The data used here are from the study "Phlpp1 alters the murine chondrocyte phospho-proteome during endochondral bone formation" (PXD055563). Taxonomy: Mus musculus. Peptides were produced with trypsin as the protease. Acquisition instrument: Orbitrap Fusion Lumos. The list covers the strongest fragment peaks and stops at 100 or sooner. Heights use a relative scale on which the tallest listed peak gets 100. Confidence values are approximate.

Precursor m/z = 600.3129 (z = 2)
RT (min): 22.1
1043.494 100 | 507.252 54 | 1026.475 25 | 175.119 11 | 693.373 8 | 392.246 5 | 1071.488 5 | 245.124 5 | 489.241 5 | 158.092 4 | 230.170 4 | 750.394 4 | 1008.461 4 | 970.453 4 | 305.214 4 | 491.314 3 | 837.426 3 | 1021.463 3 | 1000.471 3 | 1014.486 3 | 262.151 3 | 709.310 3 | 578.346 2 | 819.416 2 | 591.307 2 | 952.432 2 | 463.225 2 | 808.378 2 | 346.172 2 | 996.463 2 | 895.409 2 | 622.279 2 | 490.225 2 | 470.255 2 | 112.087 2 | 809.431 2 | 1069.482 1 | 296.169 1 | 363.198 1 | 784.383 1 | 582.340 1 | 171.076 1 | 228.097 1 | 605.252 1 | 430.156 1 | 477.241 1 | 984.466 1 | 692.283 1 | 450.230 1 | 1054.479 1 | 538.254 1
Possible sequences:
#1 [+304.2071]-SVSDGSTSR: 99%
Molecular formula: C41[13C]7H83N13[15N]2O20 | Calculated mass: 1198.6114 Da | Precursor mass error: -0.2 ppm | Bond coverage: 8 of 8 | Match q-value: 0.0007 | From protein: Chromodomain-helicase-DNA-binding protein 4 (Chd4, Q6PDQ2) | Location: 323-331 | Organism: Mus musculus | Stretches of unproven order: none
Peaks accounted for:
112.087,imm. R-NH3
158.092,y1-NH3
175.119,y1
245.124,y2-NH3
262.151,y2
305.214,cleaved tag
346.172,y3-NH3
363.198,y3
392.246,b1
450.230,y4
489.241,y5-H2O
490.225,y5-NH3
491.314,b2
507.252,y5
578.346,b3
591.307,parent-H2O++
605.252,y6-NH3
622.279,y6
692.283,y7-NH3
693.373,b4
709.310,y7
750.394,b5
808.378,y8
809.431,a6
819.416,b6-H2O
837.426,b6